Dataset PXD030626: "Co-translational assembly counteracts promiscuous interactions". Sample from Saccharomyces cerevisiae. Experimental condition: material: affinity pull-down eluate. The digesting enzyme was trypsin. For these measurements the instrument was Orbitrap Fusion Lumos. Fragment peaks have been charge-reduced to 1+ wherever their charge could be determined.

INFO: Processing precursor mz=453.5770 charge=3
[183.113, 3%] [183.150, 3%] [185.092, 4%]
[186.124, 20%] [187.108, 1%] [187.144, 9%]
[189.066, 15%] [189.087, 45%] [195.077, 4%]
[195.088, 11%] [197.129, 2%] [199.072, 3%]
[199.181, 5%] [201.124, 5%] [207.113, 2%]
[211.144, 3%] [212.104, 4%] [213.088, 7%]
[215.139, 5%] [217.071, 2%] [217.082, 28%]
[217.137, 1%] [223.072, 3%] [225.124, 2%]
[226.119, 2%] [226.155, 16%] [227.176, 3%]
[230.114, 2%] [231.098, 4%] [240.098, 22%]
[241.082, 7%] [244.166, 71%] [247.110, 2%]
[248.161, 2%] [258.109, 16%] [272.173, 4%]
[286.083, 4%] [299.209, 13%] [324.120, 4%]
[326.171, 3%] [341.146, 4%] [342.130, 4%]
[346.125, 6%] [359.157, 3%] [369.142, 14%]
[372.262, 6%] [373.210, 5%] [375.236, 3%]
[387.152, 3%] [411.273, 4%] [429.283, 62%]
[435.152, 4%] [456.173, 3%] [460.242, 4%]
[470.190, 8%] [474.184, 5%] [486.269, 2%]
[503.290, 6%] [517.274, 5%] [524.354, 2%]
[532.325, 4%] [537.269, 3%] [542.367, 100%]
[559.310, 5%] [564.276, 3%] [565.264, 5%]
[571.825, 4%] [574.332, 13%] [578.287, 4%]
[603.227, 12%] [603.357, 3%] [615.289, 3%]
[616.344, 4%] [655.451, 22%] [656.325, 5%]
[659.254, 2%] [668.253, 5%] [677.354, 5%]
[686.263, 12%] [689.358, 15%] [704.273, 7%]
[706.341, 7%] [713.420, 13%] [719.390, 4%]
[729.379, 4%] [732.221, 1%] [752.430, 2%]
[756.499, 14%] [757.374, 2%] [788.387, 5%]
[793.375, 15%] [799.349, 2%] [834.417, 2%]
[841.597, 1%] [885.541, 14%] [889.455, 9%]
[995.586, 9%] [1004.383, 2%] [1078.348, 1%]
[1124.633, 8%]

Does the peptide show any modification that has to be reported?
The answer is no.

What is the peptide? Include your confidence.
{"SEEQETILGKPK": "very strong, 99%"}

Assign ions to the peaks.
542.367 (y5), 244.166 (y2), 429.283 (y4), 189.087 (a2), 217.082 (b2), 240.098 (int EQ-H2O), 655.451 (y6), 186.124 (int GK), 226.155 (y2-H2O), 258.109 (int EQ), 369.142 (int EEQ-H2O), 756.499 (y7), 885.541 (y8), 299.209 (int LGK), 686.263 (b6-H2O), 603.227 (b5), 995.586 (y9-H2O), 187.144 (int TI-CO), 1124.633 (y10-H2O), 704.273 (b6), 213.088 (int ET-H2O), 346.125 (b3), 372.262 (y3), 474.184 (b4), 215.139 (int TI), 199.181 (int IL-CO), 341.146 (int QET-H2O), 571.825 (y10++), 231.098 (int ET), 411.273 (y4-H2O), 387.152 (int EEQ), 199.072 (b2-H2O), 359.157 (int QET), 456.173 (b4-H2O), 227.176 (int IL), 197.129 (int TI-H2O), 230.114 (int EQ-CO), 799.349 (b7-H2O)

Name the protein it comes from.
Nucleoporin NUP116/NSP116 (NUP116, Q02630), residues 886 to 897.

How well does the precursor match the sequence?
The calculated m/z comes out at 453.5769, for an error of +0.2 ppm.